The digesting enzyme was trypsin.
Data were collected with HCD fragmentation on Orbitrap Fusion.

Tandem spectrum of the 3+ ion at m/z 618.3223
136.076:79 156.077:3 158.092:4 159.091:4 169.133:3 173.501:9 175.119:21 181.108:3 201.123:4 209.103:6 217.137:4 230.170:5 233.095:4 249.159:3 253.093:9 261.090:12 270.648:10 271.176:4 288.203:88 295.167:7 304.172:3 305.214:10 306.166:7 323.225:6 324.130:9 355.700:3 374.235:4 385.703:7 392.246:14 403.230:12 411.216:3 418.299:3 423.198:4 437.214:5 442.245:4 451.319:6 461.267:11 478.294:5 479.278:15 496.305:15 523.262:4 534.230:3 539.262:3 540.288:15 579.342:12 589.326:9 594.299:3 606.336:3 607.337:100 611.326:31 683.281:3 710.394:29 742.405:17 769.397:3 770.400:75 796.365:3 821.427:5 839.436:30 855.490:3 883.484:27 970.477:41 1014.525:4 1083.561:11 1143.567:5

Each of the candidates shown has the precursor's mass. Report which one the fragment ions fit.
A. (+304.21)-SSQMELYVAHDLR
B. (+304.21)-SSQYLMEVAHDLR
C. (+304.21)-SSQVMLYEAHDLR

B = (+304.21)-SSQYLMEVAHDLR.

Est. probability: 0.99
Explained peaks: 607.337 is b3, 288.203 is y2, 136.076 is Y immonium, 770.400 is b4, 970.477 is y8, 611.326 is y5, 839.436 is y7, 710.394 is y6, 883.484 is b5, 175.119 is y1, 742.405 is a4, 479.278 is b2, 540.288 is y4, 392.246 is b1, 403.230 is y3, 261.090 is ME internal, 579.342 is a3, 1083.561 is y9, 461.267 is b2-18, 305.214 is cleaved tag, 270.648 is y4^2+, 589.326 is b3-18, 324.130 is AHD internal, 253.093 is HD internal, 306.166 is y5^2+, 209.103 is AH internal, 1143.567 is b7, 821.427 is y7-18, 437.214 is EVAH internal, 523.262 is y4-17, 1014.525 is b6, 158.092 is y1-17, 233.095 is ME-28 internal, 271.176 is y2-17, 423.198 is VAHD internal, 594.299 is y5-17, 855.490 is a5, 355.700 is y6^2+, 181.108 is AH-28 internal, 411.216 is y7-18^2+